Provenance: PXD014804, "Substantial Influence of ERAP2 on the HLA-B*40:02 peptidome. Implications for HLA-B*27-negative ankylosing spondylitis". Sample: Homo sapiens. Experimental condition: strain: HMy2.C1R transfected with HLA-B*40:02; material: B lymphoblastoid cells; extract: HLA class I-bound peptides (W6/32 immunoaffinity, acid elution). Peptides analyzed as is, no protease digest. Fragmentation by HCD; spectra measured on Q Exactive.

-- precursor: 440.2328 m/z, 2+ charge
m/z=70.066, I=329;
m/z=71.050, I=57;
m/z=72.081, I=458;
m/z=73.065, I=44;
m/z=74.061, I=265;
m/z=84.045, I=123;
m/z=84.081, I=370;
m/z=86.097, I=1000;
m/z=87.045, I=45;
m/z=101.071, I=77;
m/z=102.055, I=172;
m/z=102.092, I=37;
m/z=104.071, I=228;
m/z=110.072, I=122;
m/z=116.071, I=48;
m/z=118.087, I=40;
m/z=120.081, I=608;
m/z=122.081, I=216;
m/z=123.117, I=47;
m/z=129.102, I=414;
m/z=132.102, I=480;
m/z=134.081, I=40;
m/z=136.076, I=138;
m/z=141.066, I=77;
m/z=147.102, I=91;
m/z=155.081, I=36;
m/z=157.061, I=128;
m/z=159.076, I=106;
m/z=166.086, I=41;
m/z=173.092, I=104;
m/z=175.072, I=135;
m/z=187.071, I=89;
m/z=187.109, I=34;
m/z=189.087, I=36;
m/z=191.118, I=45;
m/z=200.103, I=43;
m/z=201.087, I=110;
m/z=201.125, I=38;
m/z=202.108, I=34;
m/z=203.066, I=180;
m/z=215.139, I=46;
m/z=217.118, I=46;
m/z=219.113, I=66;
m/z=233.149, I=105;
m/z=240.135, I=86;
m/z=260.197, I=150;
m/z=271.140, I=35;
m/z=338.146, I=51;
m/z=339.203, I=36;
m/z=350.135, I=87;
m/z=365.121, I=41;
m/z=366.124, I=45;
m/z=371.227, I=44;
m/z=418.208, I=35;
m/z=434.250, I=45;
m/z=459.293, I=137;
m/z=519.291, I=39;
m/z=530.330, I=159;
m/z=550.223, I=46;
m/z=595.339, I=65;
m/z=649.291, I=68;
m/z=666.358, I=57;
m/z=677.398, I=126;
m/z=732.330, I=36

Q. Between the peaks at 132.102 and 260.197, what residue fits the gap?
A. A gap of 128.095 fits lysine (K), residue mass 128.095.

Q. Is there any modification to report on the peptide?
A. No, none.

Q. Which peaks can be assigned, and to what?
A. 132.10 y_1+ | 260.20 y_2+ | 459.29 y_4+ | 530.33 y_5+ | 677.40 y_6+ | 339.20 y_6++ | 203.07 b_2+ | 350.14 b_3+ | 371.23 y_3-NH3+ | 175.07 a_2+ | 271.14 AAQ internal | 418.21 FAAQ internal | 84.05 immonium Q-NH3 | 84.08 immonium K-NH3 | 86.10 immonium L/I | 101.07 immonium Q | 120.08 immonium F

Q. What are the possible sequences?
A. SDFAAQKL, 99%

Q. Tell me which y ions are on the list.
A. y1, y2, y4, y5 and y6.

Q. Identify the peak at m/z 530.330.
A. At m/z 530.330: y_5+, corresponding to the last 5 residues (AAQKL), charge 1+.